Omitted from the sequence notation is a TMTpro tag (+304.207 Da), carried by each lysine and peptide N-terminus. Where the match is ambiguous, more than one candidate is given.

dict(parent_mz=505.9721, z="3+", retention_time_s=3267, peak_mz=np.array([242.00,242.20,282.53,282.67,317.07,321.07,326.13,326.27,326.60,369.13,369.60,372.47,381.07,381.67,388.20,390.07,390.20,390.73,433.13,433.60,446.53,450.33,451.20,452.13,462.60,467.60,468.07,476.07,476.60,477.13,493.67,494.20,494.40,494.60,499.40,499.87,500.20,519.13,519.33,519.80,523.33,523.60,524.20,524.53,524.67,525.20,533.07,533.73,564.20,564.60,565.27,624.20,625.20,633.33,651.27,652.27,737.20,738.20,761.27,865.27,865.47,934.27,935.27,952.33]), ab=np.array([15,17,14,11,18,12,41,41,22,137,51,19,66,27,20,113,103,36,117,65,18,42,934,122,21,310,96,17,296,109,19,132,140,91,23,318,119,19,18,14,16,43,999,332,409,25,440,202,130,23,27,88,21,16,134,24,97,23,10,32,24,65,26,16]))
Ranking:
1. N(+0.98)GFIQSLK	95%
Formula: C57[13C]14H116N12[15N]4O19; Theoretical neutral mass: 1514.8954 Da; Precursor error: -0.6 ppm; Source protein: Immunoglobulin G-binding protein A (spa, P38507); Species: Staphylococcus aureus; Measured neutral mass: 1514.894 Da
Peak identities:
- y1 +K, 451.20
- y2 +L, 564.20
- y3 +S, 651.27
- y3^2, 326.27
- y4^2 +Q, 390.07
- b2 +N(+0.98)G, 477.13
- b3 +F, 624.20
- b4 +I, 737.20
- b4^2, 369.13
- b5 +Q, 865.27
- b6 +S, 952.33
- b6^2, 476.60
- b7^2 +L, 533.07
- b6-H2O^2, 467.60
- b7-H2O^2, 524.20
- b5^2 or y1-H2O, 433.13
- prec-H2O^3, 499.87
- y1 iso1, 452.13
- b3 iso1, 625.20
- y3 iso1, 652.27
- b4 iso1, 738.20

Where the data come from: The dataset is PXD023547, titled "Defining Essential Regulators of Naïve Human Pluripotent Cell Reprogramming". Sample origin: Homo sapiens. The study identifies regulators of human primed-to-naïve pluripotent stem cell reprogramming using a genome-wide CRISPR screen. The mass spectrometry part uses qPLEX-RIME to compare chromatin-bound interactors of the PRC1.3 subunit PCGF3 in primed cells, primed cells after 48 hours in 5i/L/A reprogramming medium, naïve cells and primed cells lacking PCGF3/5, multiplexed with TMT 16-plex. Recorded for this sample: material: pluripotent stem cell chromatin; extract: anti-PCGF3+5 chromatin immunoprecipitation (RIME). Digestion protease: trypsin. Fragment spectra were generated by CID and measured on Orbitrap Fusion Lumos. Fragment m/z values are accurate only to about 0.5.